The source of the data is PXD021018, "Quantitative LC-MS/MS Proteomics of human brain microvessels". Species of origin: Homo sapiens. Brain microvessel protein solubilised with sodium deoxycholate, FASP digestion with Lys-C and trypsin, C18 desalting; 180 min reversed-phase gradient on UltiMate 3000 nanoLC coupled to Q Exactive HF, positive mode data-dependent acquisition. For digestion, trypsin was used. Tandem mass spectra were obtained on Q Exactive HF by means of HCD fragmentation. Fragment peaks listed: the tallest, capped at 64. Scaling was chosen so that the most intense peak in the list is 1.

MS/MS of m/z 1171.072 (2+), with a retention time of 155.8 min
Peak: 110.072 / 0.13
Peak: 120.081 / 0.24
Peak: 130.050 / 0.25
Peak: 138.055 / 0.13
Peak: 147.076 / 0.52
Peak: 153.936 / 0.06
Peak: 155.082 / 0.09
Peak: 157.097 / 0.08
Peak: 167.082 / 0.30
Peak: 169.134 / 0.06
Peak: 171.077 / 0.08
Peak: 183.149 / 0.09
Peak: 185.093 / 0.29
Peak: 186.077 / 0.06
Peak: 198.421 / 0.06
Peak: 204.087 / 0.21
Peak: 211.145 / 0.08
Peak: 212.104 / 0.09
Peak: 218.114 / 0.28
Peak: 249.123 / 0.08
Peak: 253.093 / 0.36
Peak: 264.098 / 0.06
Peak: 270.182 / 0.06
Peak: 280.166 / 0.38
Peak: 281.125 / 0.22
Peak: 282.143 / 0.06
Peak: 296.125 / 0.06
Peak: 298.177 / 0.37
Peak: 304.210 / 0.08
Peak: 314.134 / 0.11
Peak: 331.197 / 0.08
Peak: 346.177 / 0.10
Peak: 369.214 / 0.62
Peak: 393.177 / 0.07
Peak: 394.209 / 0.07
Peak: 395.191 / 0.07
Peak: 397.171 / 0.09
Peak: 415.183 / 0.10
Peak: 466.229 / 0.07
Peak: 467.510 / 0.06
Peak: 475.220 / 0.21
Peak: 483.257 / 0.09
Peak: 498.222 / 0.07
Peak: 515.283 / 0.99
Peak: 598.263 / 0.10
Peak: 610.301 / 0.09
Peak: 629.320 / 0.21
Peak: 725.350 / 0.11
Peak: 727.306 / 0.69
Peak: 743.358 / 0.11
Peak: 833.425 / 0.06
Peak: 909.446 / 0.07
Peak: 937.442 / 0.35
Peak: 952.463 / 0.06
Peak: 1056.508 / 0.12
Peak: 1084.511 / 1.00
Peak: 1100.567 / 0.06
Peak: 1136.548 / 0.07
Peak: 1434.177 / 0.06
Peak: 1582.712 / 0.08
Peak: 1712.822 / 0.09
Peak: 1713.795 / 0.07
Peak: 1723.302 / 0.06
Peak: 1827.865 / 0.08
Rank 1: HDPTFEPLFPSETTLNPSLAQ 99%
Mods: none
Calculated monoisotopic mass: 2340.1274 Da
Intensity explained: 74%
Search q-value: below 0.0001
From protein: Sushi domain-containing protein 2 (SUSD2, Q9UGT4)
Protein positions: 657-677
Peptide ends: one end was not made by the enzyme
Order not fixed by the main ion series: H1-D2, P3-F5, P7-L8, P10-L15, P17-S18
Peak labels:
Peak: 110.072 / 0.13 "immonium H"
Peak: 120.081 / 0.24 "immonium F"
Peak: 130.050 / 0.25 "y1-NH3+"
Peak: 138.055 / 0.13 "unassigned"
Peak: 147.076 / 0.52 "y1+"
Peak: 153.936 / 0.06 "unassigned"
Peak: 155.082 / 0.09 "unassigned"
Peak: 157.097 / 0.08 "internal PS-CO"
Peak: 167.082 / 0.30 "internal PS-H2O"
Peak: 169.134 / 0.06 "unassigned"
Peak: 171.077 / 0.08 "unassigned"
Peak: 183.149 / 0.09 "internal PL-CO"
Peak: 185.093 / 0.29 "internal PS"
Peak: 186.077 / 0.06 "unassigned"
Peak: 198.421 / 0.06 "unassigned"
Peak: 204.087 / 0.21 "unassigned"
Peak: 211.145 / 0.08 "internal PL"
Peak: 212.104 / 0.09 "internal NP"
Peak: 218.114 / 0.28 "y2+"
Peak: 249.123 / 0.08 "internal TF"
Peak: 253.093 / 0.36 "b2+"
Peak: 264.098 / 0.06 "unassigned"
Peak: 270.182 / 0.06 "unassigned"
Peak: 280.166 / 0.38 "internal PSL-H2O"
Peak: 281.125 / 0.22 "unassigned"
Peak: 282.143 / 0.06 "unassigned"
Peak: 296.125 / 0.06 "internal DPT-H2O"
Peak: 298.177 / 0.37 "internal PSL"
Peak: 304.210 / 0.08 "unassigned"
Peak: 314.134 / 0.11 "internal DPT"
Peak: 331.197 / 0.08 "y3+"
Peak: 346.177 / 0.10 "internal PTF"
Peak: 369.214 / 0.62 "internal PSLA"
Peak: 393.177 / 0.07 "unassigned"
Peak: 394.209 / 0.07 "unassigned"
Peak: 395.191 / 0.07 "unassigned"
Peak: 397.171 / 0.09 "unassigned"
Peak: 415.183 / 0.10 "internal PSET"
Peak: 466.229 / 0.07 "unassigned"
Peak: 467.510 / 0.06 "unassigned"
Peak: 475.220 / 0.21 "internal PTFE"
Peak: 483.257 / 0.09 "unassigned"
Peak: 498.222 / 0.07 "unassigned"
Peak: 515.283 / 0.99 "y5+"
Peak: 598.263 / 0.10 "b5+"
Peak: 610.301 / 0.09 "unassigned"
Peak: 629.320 / 0.21 "internal PSETTL"
Peak: 725.350 / 0.11 "unassigned"
Peak: 727.306 / 0.69 "b6+"
Peak: 743.358 / 0.11 "unassigned"
Peak: 833.425 / 0.06 "unassigned"
Peak: 909.446 / 0.07 "a8+"
Peak: 937.442 / 0.35 "b8+"
Peak: 952.463 / 0.06 "unassigned"
Peak: 1056.508 / 0.12 "unassigned"
Peak: 1084.511 / 1.00 "b9+"
Peak: 1100.567 / 0.06 "unassigned"
Peak: 1136.548 / 0.07 "unassigned"
Peak: 1434.177 / 0.06 "unassigned"
Peak: 1582.712 / 0.08 "unassigned"
Peak: 1712.822 / 0.09 "b15+"
Peak: 1713.795 / 0.07 "unassigned"
Peak: 1723.302 / 0.06 "unassigned"
Peak: 1827.865 / 0.08 "unassigned"